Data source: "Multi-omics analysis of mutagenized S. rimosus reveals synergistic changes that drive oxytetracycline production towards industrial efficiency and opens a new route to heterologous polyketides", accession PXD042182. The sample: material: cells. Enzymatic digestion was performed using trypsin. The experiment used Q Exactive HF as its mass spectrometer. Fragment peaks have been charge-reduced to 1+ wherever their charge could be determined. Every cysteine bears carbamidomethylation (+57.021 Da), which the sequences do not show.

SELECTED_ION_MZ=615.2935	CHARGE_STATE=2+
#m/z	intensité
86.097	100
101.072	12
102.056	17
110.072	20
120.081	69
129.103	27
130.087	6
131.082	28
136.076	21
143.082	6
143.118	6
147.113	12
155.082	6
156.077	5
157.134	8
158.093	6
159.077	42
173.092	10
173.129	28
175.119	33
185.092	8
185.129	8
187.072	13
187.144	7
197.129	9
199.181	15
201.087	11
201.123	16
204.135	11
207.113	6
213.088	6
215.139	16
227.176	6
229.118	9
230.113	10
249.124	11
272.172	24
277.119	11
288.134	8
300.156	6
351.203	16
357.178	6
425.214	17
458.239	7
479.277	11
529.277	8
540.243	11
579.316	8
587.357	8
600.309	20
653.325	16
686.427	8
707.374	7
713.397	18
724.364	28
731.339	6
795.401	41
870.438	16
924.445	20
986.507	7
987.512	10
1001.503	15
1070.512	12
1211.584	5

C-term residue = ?
That is arginine (R).

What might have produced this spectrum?
ASFEAALDYSR, confident

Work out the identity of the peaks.
175.119 (y1) | 425.214 (y3) | 540.243 (y4) | 653.325 (y5) | 724.364 (y6) | 795.401 (y7) | 924.445 (y8) | 159.077 (b2) | 158.093 (y1-NH3) | 288.134 (b3-H2O) | 131.082 (a2) | 143.082 (internal AA) | 157.134 (internal AL-CO) | 173.092 (internal EA-CO) | 185.129 (internal AL) | 201.087 (internal EA) | 201.123 (internal LD-CO) | 229.118 (internal LD) | 249.124 (internal FE-CO) | 277.119 (internal FE) | 300.156 (internal ALD) | 86.097 (Imm-L/I) | 102.056 (Imm-E) | 120.081 (Imm-F) | 136.076 (Imm-Y)

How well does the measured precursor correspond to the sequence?
Theoretical m/z = 615.2935, thus error = 0.0 ppm.

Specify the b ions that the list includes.
b2.